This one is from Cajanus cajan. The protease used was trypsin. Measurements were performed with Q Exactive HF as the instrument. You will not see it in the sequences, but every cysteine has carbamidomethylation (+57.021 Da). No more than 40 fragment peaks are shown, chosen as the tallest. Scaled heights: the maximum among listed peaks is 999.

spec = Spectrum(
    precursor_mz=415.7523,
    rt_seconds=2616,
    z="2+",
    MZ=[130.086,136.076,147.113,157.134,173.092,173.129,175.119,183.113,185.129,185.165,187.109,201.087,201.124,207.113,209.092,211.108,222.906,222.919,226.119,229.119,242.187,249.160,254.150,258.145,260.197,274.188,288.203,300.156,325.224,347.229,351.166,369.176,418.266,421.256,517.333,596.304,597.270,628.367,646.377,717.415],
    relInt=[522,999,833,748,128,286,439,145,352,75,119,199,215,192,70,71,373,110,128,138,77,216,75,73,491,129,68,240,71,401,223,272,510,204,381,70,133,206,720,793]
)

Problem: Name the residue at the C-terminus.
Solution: It is lysine (K).

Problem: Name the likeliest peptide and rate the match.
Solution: LAEVASLK - 99%

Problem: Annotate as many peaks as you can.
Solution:
- 147.113: y1
- 717.415: y7
- 157.134: a2
- 646.377: y6
- 130.086: y1-NH3
- 418.266: y4
- 260.197: y2
- 347.229: y3
- 517.333: y5
- 185.129: b2
- 300.156: AEV internal
- 201.124: y4-NH3++
- 628.367: y6-H2O
- 201.087: AE internal
- 229.119: EV internal
- 173.092: AE-CO internal
- 242.187: y2-H2O
- 258.145: VAS internal
- 211.108: EV-H2O internal

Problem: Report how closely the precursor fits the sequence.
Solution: Error -1.0 ppm vs. calculated m/z 415.7527.

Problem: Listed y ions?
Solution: y1, y2, y3, y4, y5, y6 and y7.